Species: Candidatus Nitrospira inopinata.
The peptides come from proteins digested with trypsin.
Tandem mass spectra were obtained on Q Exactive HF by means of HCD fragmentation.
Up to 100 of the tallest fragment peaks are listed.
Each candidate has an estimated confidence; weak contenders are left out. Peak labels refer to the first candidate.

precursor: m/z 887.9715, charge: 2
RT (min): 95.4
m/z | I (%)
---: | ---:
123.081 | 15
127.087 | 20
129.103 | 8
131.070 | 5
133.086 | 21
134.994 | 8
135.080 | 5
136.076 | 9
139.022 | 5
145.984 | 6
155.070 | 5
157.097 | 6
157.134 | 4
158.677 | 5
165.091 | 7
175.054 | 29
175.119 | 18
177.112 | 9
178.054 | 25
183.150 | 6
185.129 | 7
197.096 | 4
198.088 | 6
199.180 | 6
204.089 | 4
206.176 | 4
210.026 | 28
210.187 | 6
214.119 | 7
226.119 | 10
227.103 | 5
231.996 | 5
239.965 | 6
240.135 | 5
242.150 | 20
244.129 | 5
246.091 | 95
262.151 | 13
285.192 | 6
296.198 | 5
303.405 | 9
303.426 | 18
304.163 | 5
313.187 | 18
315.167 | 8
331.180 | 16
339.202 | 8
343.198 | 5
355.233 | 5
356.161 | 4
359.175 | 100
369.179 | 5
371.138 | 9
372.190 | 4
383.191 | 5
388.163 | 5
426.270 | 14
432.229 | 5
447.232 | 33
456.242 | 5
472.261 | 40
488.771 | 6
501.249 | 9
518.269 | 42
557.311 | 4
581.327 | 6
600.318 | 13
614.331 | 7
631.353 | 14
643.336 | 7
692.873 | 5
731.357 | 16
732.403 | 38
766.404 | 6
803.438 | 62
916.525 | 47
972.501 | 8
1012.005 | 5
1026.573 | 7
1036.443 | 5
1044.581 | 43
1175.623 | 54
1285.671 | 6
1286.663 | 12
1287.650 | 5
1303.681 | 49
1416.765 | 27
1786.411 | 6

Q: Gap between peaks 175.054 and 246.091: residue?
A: Gap: 71.037 | Match: alanine (A) | Residue mass: 71.037

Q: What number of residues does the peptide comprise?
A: 16 amino acid residues.

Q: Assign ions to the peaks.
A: 175.119 is y1 +R, 262.151 is y2 +S, 447.232 is y4 +GQ, 518.269 is y5 +A, 631.353 is y6 +L, 732.403 is y7 +T, 803.438 is y8 +A, 916.525 is y9 +I, 1044.581 is y10 +Q, 1175.623 is y11 +M, 1303.681 is y12 +Q, 1416.765 is y13 +L, 175.054 is b1 +[Carbamyl]-M, 246.091 is b2 +A, 359.175 is b3 +L, 472.261 is b4 +L, 600.318 is b5 +Q, 731.357 is b6 +M, 972.501 is b8 +QI, 614.331 is y6-NH3, 1026.573 is y10-H2O, 1285.671 is y12-H2O, 1286.663 is y12-NH3, 643.336 is y12-H2O²⁺, 331.180 is a3, 157.134 is internal AL-CO, 185.129 is internal AL, 242.150 is internal LQ, 313.187 is internal QIA, 343.198 is internal TLAG, 355.233 is internal LLQ, 388.163 is internal QMQ, 426.270 is internal ALLQ, 501.249 is internal LQMQ

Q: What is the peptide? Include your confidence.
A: [Carbamyl]-MALLQMQIATLAGQSR
Estimated confidence: highly likely, 90%

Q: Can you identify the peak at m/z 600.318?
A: m/z 600.318 is due to b5, that is, the first 5 residues (MALLQ), charge 1+.

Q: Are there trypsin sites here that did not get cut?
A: No.

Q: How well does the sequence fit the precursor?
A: Theoretical m/z = 887.9688, thus error = +3.1 ppm.